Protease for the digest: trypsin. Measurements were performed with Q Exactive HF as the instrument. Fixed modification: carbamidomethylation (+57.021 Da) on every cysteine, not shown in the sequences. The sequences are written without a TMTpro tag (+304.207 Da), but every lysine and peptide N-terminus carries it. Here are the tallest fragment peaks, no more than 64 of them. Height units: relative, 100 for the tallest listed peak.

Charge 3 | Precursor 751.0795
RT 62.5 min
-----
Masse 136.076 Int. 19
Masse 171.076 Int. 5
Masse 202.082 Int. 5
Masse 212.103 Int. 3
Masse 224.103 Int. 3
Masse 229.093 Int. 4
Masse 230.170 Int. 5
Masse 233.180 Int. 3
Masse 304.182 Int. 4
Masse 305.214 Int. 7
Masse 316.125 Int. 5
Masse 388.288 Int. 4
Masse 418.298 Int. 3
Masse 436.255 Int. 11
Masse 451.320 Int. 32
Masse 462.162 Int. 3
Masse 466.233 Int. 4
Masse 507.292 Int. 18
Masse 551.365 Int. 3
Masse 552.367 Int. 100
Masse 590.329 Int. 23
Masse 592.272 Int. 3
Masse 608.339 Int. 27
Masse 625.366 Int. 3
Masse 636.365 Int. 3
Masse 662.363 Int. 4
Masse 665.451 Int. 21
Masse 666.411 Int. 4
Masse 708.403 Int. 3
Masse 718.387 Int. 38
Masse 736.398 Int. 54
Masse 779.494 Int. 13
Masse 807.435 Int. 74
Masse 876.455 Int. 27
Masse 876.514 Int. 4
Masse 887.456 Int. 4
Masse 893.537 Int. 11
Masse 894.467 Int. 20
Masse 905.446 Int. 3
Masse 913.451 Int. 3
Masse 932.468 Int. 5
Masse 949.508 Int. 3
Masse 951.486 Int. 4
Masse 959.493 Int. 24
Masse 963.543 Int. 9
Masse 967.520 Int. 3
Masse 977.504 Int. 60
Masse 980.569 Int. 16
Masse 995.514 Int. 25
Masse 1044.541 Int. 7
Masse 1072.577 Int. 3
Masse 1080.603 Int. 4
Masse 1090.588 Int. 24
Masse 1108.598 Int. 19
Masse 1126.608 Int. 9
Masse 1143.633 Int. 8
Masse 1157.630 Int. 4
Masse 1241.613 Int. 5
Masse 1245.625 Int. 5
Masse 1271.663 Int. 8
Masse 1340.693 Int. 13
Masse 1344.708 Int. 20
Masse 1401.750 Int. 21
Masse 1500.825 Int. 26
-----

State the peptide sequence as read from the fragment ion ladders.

Precursor: m/z 751.0795; charge: 3+; neutral mass: 2250.217 Da.

y ions: C-terminus first, starting mass water plus a proton (19.018):
y1 451.320: +432.302 = K(+304.21)
y2 552.367: +101.047 = T
y3 665.451: +113.084 = L/I
y4 779.494: +114.043 = N
y5 893.537: +114.043 = N
y6 980.569: +87.032 = S
y7 1143.633: +163.064 = Y
Beyond the last y ion, up to the whole peptide (MH+): 1107.59 = unidentified residues

The b series is read from the N-terminus and starts from a proton (1.007):
b1 436.255: +435.248 = M with the terminal +304.21
b2 507.292: +71.037 = A
b3 608.339: +101.047 = T
b4 736.398: +128.059 = Q
b5 807.435: +71.037 = A
b6 894.467: +87.032 = S
b7 995.514: +101.047 = T
b8 1108.598: +113.084 = L/I
b9 1271.663: +163.065 = Y

The peptide matched here is MATQASTLYSNNITK; its mass is calculated as 2250.218 Da. The masses do not tell L from I, so that choice is not read from the ladders.

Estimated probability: 0.99
Peak labels:
* 552.367 = y2
* 807.435 = b5
* 977.504 = b7-H2O
* 736.398 = b4
* 718.387 = b4-H2O
* 451.320 = y1
* 876.455 = b6-H2O
* 608.339 = b3
* 995.514 = b7
* 1090.588 = b8-H2O
* 590.329 = b3-H2O
* 665.451 = y3
* 894.467 = b6
* 1108.598 = b8
* 136.076 = immonium Y
* 507.292 = b2
* 980.569 = y6
* 1340.693 = b10-H2O
* 779.494 = y4
* 436.255 = b1
* 893.537 = y5
* 963.543 = y6-NH3
* 1126.608 = y7-NH3
* 1143.633 = y7
* 1271.663 = b9
* 305.214 = cleaved tag
* 202.082 = internal-SN
* 316.125 = internal-SNN
* 876.514 = y5-NH3
* 1080.603 = a8
* 229.093 = internal-NN
* 967.520 = a7
* 708.403 = a4